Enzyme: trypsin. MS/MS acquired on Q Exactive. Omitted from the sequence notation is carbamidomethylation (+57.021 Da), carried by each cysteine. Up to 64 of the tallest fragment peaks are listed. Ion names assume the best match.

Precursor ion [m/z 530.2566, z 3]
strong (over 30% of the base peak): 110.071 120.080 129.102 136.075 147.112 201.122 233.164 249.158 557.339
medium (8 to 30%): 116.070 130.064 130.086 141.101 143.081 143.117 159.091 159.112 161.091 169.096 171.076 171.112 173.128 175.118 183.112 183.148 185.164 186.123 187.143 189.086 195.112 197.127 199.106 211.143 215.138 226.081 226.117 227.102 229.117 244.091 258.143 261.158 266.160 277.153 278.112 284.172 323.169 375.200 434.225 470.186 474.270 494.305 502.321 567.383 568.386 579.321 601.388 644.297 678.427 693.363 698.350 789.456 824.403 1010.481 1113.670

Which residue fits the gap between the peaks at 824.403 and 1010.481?
Gap of 186.078 observed, consistent with residue mass 186.079 for tryptophan (W).

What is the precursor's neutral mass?
1587.748 Da, from (m/z − 1.00728) × 3.

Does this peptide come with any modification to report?
No, nothing to report.

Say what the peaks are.
imm(Y) = 136.075 | imm(F) = 120.080 | y1 = 175.118 | imm(W) = 159.091 | y6 = 824.403 | y5 = 693.363 | y4 = 579.321 | a2 = 161.091 | y7 = 1010.481 | b2 = 189.086 | y9²⁺ = 644.297 | b2-H2O = 171.076

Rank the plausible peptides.
STLYNWMNEFKR, probability 99%
Probably co-isolated: FINVPPQIALPLHK, 3+, precursor 529.65. Ions: y1 = 147.112 | b2 = 261.158 | y2 = 284.172 | b3 = 375.200 | b4 = 474.270 | y4 = 494.305 | y6 = 678.427 | y10 = 1113.670